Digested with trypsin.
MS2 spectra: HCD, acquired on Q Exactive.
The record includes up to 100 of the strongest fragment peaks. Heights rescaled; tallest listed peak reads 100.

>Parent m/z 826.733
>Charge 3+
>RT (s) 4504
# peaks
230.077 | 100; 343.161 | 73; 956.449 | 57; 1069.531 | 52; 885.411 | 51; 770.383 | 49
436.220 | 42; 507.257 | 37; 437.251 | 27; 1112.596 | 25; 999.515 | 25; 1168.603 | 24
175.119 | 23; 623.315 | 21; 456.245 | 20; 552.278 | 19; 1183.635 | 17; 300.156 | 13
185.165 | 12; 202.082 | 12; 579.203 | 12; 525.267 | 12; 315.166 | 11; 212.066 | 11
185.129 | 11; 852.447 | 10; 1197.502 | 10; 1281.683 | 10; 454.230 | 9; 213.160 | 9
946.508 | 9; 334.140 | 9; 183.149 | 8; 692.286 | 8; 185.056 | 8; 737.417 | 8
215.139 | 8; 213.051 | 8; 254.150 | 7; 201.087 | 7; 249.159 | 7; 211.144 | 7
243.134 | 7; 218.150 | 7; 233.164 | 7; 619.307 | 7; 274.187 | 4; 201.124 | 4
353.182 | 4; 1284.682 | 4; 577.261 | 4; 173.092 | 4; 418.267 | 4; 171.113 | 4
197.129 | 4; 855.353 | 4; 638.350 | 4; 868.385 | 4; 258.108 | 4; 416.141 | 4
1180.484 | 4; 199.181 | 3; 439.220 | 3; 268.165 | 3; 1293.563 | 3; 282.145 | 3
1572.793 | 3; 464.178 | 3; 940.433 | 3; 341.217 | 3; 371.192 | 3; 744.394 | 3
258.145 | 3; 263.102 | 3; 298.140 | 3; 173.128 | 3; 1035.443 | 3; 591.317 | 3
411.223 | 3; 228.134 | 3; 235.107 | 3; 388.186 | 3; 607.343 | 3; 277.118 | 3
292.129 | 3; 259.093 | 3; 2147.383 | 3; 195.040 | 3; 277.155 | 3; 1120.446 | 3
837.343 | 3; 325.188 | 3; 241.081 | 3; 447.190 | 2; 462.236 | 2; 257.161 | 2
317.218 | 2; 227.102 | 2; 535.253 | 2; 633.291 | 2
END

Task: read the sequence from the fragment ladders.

Neutral mass 2477.177 Da (precursor m/z 826.733, 3+).

y ladder as read from the C-terminus, with water plus a proton (19.018) as the base:
y1 175.119: +156.101 = R
y2 274.187: +99.068 = V
y3 437.251: +163.064 = Y
y4 552.278: +115.027 = D
y5 623.315: +71.037 = A
y6 770.383: +147.068 = F
y7 885.411: +115.028 = D
y8 956.449: +71.038 = A
y9 1069.531: +113.082 = L/I
y10 1168.603: +99.072 = V
y11 1281.683: +113.080 = L/I
y13 1572.793: +291.110 = a mass that would fit Q + Y
Mass difference, last y ion to MH+: 905.39 = residues left unassigned

b ions in order from the N-terminus, measured from a proton (1.007):
b2 230.077: +229.070 = a mass that would fit D + N
b3 343.161: +113.084 = L/I
b4 456.245: +113.084 = L/I
b5 619.307: +163.062 = Y
b 1197.502: +578.195 = residues left unassigned

Joining the ladders at b 619.307 and y 1572.793: 287.09 = residues left unassigned

So far the sequence reads <229.070>LLY<287.09><291.110>LVLADFADYVR, with masses in place of the unread parts. I and L are not distinguished.

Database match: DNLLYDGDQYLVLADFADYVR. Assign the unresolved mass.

DN accounts for the 229.070 gap (calc. 229.070).
DGD accounts for the 287.09 gap (calc. 287.075).
QY accounts for the 291.110 gap (calc. 291.122).
Peptide mass: 2477.175 Da (calculated).

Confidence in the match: 0.99
Identified fragments: {"175.119": "y1", "185.129": "internal-LA", "185.165": "internal-LV-CO", "202.082": "a2", "212.066": "b2-H2O", "213.051": "b2-NH3", "213.160": "internal-LV", "228.134": "internal-NL", "230.077": "b2", "235.107": "internal-DF-CO", "249.159": "internal-LY-CO", "257.161": "y2-NH3", "263.102": "internal-DF", "274.187": "y2", "277.155": "internal-LY", "292.129": "internal-QY", "300.156": "internal-LAD", "315.166": "a3", "334.140": "internal-ADF", "341.217": "internal-NLL", "343.161": "b3", "416.141": "internal-DGDQ", "437.251": "y3", "439.220": "b4-NH3", "456.245": "b4", "464.178": "internal-GDQY", "535.253": "y4-NH3", "552.278": "y4", "591.317": "a5", "619.307": "b5", "623.315": "y5", "770.383": "y6", "868.385": "y7-NH3", "885.411": "y7", "956.449": "y8", "1069.531": "y9", "1168.603": "y10", "1180.484": "b10-NH3", "1197.502": "b10", "1281.683": "y11", "1293.563": "b11-NH3", "1572.793": "y13"}